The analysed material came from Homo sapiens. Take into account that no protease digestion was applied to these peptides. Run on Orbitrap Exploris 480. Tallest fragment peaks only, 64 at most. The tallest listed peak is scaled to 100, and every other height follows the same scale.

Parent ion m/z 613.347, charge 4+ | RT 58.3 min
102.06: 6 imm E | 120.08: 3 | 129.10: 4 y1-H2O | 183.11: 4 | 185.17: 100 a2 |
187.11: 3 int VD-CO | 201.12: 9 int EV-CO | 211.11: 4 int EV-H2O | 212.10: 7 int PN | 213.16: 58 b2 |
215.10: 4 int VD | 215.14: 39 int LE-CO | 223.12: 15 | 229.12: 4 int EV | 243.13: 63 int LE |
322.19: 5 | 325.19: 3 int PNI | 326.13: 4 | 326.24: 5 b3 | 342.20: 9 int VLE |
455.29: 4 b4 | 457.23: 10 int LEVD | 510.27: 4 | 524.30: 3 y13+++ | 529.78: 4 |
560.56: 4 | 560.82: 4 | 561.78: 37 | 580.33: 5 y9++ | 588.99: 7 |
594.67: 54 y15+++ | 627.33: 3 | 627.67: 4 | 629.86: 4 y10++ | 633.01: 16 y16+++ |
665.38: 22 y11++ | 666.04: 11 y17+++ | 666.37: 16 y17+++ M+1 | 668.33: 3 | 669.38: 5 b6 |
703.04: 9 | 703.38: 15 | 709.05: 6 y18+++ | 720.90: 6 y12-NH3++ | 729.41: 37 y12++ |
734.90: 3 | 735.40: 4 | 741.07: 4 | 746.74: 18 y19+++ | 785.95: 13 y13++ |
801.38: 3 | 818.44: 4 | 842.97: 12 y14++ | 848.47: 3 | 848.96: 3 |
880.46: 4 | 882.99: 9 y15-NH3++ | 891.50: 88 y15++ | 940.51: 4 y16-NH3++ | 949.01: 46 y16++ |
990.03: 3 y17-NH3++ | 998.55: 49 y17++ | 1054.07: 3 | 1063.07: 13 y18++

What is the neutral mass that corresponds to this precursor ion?
Subtract 1.00728 from the m/z and multiply the result by 4: 2449.359 Da.

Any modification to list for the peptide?
Modifications to report: none.

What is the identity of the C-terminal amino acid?
Lysine (K)

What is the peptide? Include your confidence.
1) LVLEVDPNIQAVRTQEKEQIK | firm